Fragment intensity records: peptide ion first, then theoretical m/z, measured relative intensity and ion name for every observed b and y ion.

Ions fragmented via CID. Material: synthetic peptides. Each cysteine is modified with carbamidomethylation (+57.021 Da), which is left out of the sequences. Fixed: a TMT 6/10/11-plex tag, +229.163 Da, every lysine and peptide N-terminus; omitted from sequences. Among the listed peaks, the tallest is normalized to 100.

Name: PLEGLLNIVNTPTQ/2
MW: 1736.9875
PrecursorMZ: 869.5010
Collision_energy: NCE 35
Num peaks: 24
248.12 6 y2
327.22 13 b1
345.18 70 y3
440.31 4 b2
446.22 8 y4
560.27 24 y5
569.35 7 b3
626.37 4 b4
659.34 34 y6
739.46 36 b5
772.42 16 y7
852.54 97 b6
886.46 6 y8
966.58 11 b7
999.55 6 y9
1079.67 48 b8
1112.63 2 y10
1169.65 2 y11
1178.73 61 b9
1292.78 7 b10
1298.70 3 y12
1393.83 100 b11
1490.88 2 b12
1591.93 1 b13

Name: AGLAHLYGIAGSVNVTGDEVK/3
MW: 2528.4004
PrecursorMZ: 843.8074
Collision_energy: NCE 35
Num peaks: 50
301.21 3 b1
340.21 11 b5²⁺
358.23 2 b2
376.28 30 y1
396.75 11 b6²⁺
471.31 3 b3
475.34 11 y2
478.28 13 b7²⁺
506.79 40 b8²⁺
542.35 11 b4
545.80 3 y8²⁺
563.33 35 b9²⁺
598.85 46 b10²⁺
604.39 11 y3
627.36 19 b11²⁺
638.85 2 y10²⁺
667.36 1 y11²⁺
670.88 20 b12²⁺
679.41 8 b5
702.88 2 y12²⁺
719.41 9 y4
720.41 9 b13²⁺
759.42 2 y13²⁺
776.44 41 y5
777.44 65 b14²⁺
787.93 3 y14²⁺
792.49 6 b6
826.97 100 b15²⁺
869.46 9 y15²⁺
877.48 88 y6
906.00 12 b17²⁺
926.01 10 y16²⁺
955.56 8 b7
963.52 16 b18²⁺
976.55 17 y7
994.54 2 y17²⁺
1012.58 3 b8
1028.04 27 b19²⁺
1077.57 77 b20²⁺
1090.59 46 y8
1125.66 9 b9
1189.66 7 y9
1196.70 7 b10
1253.72 2 b11
1276.69 5 y10
1333.72 14 y11
1340.75 1 b12
1404.75 6 y12
1439.82 2 b13
1574.86 2 y14

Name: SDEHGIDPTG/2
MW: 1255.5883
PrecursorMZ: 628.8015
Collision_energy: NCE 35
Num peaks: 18
274.14 35 y3
378.18 11 b5²⁺
389.17 12 y4
432.23 15 b2
434.72 5 b6²⁺
470.70 1 y9²⁺
492.24 100 b7²⁺
502.25 2 y5
540.76 12 b8²⁺
559.27 6 y6
561.27 8 b3
591.29 22 b9²⁺
696.33 4 y7
698.33 17 b4
755.35 8 b5
825.37 6 y8
868.44 36 b6
983.46 99 b7

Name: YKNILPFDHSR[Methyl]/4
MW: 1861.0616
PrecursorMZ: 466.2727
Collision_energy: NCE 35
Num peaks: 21
189.13 2 y1
207.12 6 y3²⁺
264.63 2 y4²⁺
276.17 4 y2
338.16 2 y5²⁺
375.75 5 b2²⁺
386.69 36 y6²⁺
393.23 2 b1
413.23 11 y3
432.77 86 b3²⁺
443.23 3 y7²⁺
489.31 100 b4²⁺
490.62 4 y10³⁺
528.25 16 y4
529.64 8 b9³⁺
545.85 95 b5²⁺
558.65 2 b10³⁺
667.92 3 b7²⁺
675.32 8 y5
725.43 6 b8²⁺
772.37 51 y6